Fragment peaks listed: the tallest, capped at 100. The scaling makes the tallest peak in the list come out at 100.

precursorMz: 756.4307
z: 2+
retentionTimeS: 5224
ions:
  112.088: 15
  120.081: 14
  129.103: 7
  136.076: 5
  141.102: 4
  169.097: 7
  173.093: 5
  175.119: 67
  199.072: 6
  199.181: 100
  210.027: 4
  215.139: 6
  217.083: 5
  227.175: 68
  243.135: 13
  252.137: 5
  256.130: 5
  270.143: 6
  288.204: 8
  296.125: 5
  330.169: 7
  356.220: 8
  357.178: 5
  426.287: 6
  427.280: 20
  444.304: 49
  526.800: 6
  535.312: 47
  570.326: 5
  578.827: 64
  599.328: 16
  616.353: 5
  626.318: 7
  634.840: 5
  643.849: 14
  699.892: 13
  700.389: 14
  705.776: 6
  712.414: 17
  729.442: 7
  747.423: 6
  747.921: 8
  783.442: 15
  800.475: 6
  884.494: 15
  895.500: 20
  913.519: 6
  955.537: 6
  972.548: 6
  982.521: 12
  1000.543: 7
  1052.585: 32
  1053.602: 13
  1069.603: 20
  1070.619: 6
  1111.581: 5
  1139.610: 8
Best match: LLESPATALGDIRR
ID confidence: 0.99
Chemical formula: C65H114N20O21
Error: +0.1 ppm
Bonds covered: 10 of 13
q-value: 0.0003
Protein match: Cartilage intermediate layer protein 2 (CILP2, Q8IUL8)
Measured neutral mass: 1510.847 Da
Order not fixed by the main ion series: A6-T7, G10-D11, I12-R13
Matched peaks:
y1	175.119
y3	444.304
y5	616.353
y6	729.442
y7	800.475
y9	972.548
y10	1069.603
y10^2	535.312
y11^2	578.827
y13^2	699.892
b2	227.175
b3	356.220
y3-17	427.280
y5-17	599.328
y6-17	712.414
y7-17	783.442
y8-17	884.494
y9-17	955.537
y10-17	1052.585
y10-17^2	526.800
y11-17	1139.610
y12-17^2	634.840
a2	199.181
prec-18^2	747.423
prec-17^2	747.921
internal PA-28	141.102
internal PA	169.097
internal AT	173.093
internal ES-18	199.072
internal LE-28	215.139
internal ES	217.083
internal LE	243.135
internal PAT-18	252.137
internal SPA	256.130
internal PAT	270.143
internal LES	330.169
internal SPAT	357.178
immonium R-17	112.088
y13^2 M+1	700.389

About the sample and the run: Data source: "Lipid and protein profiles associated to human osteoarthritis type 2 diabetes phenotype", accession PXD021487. Source species: Homo sapiens. Human articular cartilage from osteoarthritis patients with or without type 2 diabetes was profiled to find protein (and lipid) differences linked to the metabolic osteoarthritis/diabetes phenotype. The proteomic part uses label-free shotgun LC-MS/MS of cartilage digests. Digest: trypsin. Precursors were fragmented using HCD; instrument: Q Exactive.